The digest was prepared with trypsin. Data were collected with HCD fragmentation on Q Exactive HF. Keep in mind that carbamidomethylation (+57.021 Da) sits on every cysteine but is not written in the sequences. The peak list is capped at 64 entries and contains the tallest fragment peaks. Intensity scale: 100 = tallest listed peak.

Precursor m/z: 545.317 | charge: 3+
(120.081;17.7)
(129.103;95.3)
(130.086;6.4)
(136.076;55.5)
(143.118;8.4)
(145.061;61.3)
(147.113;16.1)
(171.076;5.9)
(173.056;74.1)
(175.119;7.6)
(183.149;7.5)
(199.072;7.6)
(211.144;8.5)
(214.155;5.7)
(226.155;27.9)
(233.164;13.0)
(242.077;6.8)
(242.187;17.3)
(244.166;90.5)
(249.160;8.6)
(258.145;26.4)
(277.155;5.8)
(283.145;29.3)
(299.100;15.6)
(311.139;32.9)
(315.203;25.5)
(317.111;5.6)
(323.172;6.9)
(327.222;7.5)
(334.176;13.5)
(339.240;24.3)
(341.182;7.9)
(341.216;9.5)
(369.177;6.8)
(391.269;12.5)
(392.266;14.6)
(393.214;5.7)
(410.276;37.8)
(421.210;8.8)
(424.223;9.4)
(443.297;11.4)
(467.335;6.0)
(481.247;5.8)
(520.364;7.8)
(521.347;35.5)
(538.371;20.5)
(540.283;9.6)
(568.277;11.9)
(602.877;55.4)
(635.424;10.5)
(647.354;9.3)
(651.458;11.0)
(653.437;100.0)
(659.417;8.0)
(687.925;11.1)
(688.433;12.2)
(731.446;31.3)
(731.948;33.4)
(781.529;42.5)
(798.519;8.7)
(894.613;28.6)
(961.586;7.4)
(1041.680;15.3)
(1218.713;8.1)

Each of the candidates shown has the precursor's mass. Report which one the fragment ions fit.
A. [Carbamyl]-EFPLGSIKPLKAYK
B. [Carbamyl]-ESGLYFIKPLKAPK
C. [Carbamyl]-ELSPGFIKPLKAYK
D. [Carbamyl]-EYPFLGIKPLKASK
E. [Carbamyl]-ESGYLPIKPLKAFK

B: [Carbamyl]-ESGLYFIKPLKAPK.

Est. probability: 0.90
Peak identities: 147.11 y1+ | 244.17 y2+ | 315.20 y3+ | 443.30 y4+ | 653.44 y6+ | 327.22 y6++ | 781.53 y7+ | 391.27 y7++ | 894.61 y8+ | 1041.68 y9+ | 521.35 y9++ | 602.88 y10++ | 659.42 y11++ | 687.93 y12++ | 731.45 y13++ | 173.06 b1+ | 317.11 b3+ | 129.10 y1-H2O+ | 130.09 y1-NH3+ | 226.16 y2-H2O+ | 242.08 b2-H2O+ | 299.10 b3-H2O+ | 145.06 a1+ | 183.15 int(PL-CO) | 211.14 int(PL) | 242.19 int(IK) | 249.16 int(LY-CO) | 258.15 int(SGL) | 277.16 int(LY) | 283.15 int(YF-CO) | 311.14 int(YF) | 334.18 int(GLY) | 339.24 int(IKP) | 410.28 int(PLKA) | 421.21 int(SGLY) | 424.22 int(LYF) | 467.34 int(KPLK) | 481.25 int(GLYF) | 120.08 Imm-F | 136.08 Imm-Y | 688.43 y12++ iso1 | 731.95 y13++ iso1